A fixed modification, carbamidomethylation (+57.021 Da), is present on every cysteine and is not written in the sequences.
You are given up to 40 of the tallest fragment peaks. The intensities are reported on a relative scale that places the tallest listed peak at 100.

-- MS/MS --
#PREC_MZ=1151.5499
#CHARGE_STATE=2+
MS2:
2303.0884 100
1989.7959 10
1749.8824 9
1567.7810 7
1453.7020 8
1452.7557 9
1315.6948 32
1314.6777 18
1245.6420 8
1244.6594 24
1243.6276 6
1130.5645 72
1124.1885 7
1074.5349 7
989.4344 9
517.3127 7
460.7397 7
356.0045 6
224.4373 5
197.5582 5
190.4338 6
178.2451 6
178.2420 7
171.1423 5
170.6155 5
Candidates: {"VIDCTFDHALGPCGLEGALTR": "possible"}
Neutral mass: 2301.085 Da
Peaks accounted for: 517.3127 = y5+, 1130.5645 = y11+, 1243.6276 = y12+, 1314.6777 = y13+

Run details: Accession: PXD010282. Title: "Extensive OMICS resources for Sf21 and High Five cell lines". Species in the dataset: Spodoptera frugiperda and Trichoplusia ni. Recorded for this sample: strain: High Five; material: cells; extract: tryptic peptides, high pH reversed-phase prefractionated; method: MaxQuant Andromeda peak list, HCD FTMS. The digesting enzyme was trypsin. Charge deconvolution was applied to those fragments whose charge was readable.